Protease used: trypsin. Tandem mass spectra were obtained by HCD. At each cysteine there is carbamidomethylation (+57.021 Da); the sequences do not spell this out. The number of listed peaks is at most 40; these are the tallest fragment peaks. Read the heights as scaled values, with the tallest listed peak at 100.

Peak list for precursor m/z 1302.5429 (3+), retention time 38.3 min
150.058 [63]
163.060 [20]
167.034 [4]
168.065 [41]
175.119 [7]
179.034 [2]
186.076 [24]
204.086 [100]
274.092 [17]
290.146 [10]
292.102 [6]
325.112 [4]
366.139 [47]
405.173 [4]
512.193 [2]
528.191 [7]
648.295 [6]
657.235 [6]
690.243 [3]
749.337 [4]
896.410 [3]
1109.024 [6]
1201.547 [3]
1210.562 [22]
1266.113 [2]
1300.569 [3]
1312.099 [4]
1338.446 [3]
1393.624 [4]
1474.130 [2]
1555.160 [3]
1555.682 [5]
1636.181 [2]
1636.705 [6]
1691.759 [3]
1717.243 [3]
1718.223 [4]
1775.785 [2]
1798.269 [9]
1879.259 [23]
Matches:
#1 SLGSGGSVSQLFSNFTGSVDDR with an N-glycan of about 1687 Da, composition not settled, taking the precursor as the M+2 isotope peak	90%
Ion assignments: 204.09 -> HexNAc oxonium, 366.14 -> HexHexNAc oxonium, 168.07 -> HexNAc-2H2O oxonium, 186.08 -> HexNAc-H2O oxonium, 1210.56 -> Y1(2+), 290.15 -> y2, 528.19 -> Hex2HexNAc oxonium, 175.12 -> y1, 648.30 -> y6, 1109.02 -> Y0(2+), 749.34 -> y7, 405.17 -> y3, 1312.10 -> Y2(2+), 896.41 -> y8, 512.19 -> HexHexNAcFuc oxonium